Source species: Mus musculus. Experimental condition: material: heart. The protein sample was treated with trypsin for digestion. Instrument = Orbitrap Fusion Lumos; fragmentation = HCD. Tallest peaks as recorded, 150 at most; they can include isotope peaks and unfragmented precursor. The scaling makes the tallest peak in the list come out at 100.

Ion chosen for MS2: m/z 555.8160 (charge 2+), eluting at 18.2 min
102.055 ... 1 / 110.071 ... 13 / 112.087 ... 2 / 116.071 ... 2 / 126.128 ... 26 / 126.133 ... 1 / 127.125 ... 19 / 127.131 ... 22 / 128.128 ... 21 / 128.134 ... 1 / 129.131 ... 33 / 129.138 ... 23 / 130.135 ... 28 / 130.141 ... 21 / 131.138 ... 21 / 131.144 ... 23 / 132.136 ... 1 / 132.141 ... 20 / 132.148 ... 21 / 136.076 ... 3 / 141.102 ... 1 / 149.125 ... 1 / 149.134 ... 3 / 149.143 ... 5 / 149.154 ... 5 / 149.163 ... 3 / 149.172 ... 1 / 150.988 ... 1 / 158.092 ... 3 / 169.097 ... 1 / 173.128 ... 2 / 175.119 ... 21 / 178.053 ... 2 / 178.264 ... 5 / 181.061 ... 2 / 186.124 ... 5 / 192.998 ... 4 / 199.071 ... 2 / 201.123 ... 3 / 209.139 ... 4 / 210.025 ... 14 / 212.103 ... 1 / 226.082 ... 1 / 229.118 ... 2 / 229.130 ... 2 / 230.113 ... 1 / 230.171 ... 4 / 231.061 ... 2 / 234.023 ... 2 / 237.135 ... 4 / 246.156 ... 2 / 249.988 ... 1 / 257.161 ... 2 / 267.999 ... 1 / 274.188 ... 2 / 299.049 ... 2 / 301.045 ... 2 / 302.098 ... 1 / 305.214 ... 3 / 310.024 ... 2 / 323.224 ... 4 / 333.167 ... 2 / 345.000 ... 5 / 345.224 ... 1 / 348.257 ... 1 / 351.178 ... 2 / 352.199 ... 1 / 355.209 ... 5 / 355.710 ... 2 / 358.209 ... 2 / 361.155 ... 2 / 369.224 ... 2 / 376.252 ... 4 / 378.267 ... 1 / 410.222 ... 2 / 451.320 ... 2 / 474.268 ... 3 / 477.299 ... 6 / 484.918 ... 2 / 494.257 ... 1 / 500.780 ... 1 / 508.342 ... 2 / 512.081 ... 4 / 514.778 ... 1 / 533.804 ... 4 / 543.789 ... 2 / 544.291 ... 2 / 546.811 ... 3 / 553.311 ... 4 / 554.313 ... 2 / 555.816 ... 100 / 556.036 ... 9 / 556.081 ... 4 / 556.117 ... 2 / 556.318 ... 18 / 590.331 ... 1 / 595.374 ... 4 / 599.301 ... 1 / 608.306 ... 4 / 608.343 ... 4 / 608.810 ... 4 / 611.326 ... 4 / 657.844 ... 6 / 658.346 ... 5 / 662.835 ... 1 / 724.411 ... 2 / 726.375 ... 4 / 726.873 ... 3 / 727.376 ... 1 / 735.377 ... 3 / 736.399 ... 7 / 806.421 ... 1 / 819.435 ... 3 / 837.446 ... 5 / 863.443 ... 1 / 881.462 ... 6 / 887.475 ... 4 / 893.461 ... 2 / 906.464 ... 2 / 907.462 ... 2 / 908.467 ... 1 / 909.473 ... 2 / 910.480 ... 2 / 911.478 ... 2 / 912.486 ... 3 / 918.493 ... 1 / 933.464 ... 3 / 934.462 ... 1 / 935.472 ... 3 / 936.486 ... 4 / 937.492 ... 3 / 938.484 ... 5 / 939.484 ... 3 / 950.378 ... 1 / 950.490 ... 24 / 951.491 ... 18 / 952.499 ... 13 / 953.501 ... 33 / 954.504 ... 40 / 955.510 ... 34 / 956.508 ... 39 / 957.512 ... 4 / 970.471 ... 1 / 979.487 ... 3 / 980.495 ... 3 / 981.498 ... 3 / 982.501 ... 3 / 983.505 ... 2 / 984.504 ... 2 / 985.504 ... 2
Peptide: (tmtpro)-ATMQTVR (0.90)
Chemical formula: C40[13C]7H84N12[15N]2O14S
Calculated monoisotopic mass: 1109.6188 Da
Error: -1.2 ppm
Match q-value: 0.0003
Observed mass: 1109.617 Da
Order not fixed by the main ion series: none
Peak annotations:
112.087,immonium R-NH3
126.128,reporter ion
126.133,reporter ion
127.125,reporter ion
127.131,reporter ion
128.128,reporter ion
128.134,reporter ion
129.131,reporter ion
129.138,reporter ion
130.135,reporter ion
130.141,reporter ion
131.138,reporter ion
131.144,reporter ion
132.136,reporter ion
132.141,reporter ion
132.148,reporter ion
158.092,y1-NH3+
175.119,y1+
257.161,y2-NH3+
274.188,y2+
305.214,intact tag
348.257,a1+
358.209,y3-NH3+
376.252,b1+
477.299,b2+
546.811,precursor-H2O++
555.816,precursor++
590.331,b3-H2O+
608.343,b3+
735.377,y6+
736.399,b4+
819.435,b5-H2O+
837.446,b5+